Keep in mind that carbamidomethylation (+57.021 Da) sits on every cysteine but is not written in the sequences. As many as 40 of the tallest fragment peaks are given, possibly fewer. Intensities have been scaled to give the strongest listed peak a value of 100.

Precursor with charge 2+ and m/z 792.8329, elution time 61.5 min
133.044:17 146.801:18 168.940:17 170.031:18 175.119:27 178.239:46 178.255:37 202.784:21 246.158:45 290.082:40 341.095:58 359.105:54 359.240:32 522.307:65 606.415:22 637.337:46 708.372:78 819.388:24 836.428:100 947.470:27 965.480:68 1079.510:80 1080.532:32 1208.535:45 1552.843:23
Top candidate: ESCENEQADYLAR - 0.99
Modifications: only the fixed ones
Formula: C63H97N19O27S
Calculated monoisotopic mass: 1583.6522 Da
Intensity explained: 65%
Backbone bonds with an ion: 9 of 12
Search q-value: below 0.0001
Protein: Transmembrane protein (CELE_F13D12.5, Q19393)
Neutral mass: 1583.651 Da
Assignments:
y7 836.428
y9 1079.510
y6 708.372
y8 965.480
y4 522.307
b3-H2O 359.105
y5 637.337
y2 246.158
int(CE) 290.082
y3 359.240
y1 175.119
y8-H2O 947.470
imm(C(cam)) 133.044

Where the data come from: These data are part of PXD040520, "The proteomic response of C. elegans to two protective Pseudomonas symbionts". Material from Caenorhabditis elegans was analysed. Sample details: material: whole body; genotype: wild type; treatment: Pseudomonas lurida MYb11; time: 12 h post L4 (young adult); medium: peptone-free medium plates. Cleavage enzyme: trypsin. Peptides were fragmented with HCD and the spectra were recorded on Orbitrap Fusion Lumos.